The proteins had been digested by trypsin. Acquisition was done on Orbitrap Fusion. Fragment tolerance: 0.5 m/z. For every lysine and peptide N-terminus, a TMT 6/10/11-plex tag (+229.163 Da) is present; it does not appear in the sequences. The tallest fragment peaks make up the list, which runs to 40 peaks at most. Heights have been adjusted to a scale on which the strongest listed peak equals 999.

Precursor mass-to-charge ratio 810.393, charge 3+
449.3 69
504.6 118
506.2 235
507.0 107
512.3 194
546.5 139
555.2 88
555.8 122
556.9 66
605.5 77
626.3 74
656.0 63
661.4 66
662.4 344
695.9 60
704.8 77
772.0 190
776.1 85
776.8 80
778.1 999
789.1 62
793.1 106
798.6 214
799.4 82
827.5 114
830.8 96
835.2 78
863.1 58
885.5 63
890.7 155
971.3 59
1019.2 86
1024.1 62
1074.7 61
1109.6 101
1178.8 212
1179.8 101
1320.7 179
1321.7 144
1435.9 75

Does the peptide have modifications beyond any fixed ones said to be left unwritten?
Yes - phosphorylation on S3.

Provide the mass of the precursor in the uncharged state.
The calculation (m/z − 1.00728) × 3 returns 2428.157 Da.

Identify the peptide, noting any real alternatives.
  RGS[+79.9663]QGQADAASSNNNGTQK	confident, 99%

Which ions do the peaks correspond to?
504.6 = y2 | 605.5 = y3 | 662.4 = y4 | 776.8 = y5 | 890.7 = y6 | 1178.8 = y9 | 1435.9 = y12 | 1109.6 = b8 | 626.3 = b10 2+ | 827.5 = b14 2+ | 1074.7 = y8-NH3 | 512.3 = b3-H3PO4 | 506.2 = b8-H3PO4 2+ | 546.5 = y8 2+ or b8-H2O 2+ | 1320.7 = y11 or b11-H2O | 778.1 = parent-H3PO4 3+ | 1179.8 = y9 M+1

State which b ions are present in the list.
b8, b10 and b14.

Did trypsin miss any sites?
1: after R1.

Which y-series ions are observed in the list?
y2, y3, y4, y5, y6, y9 and y12.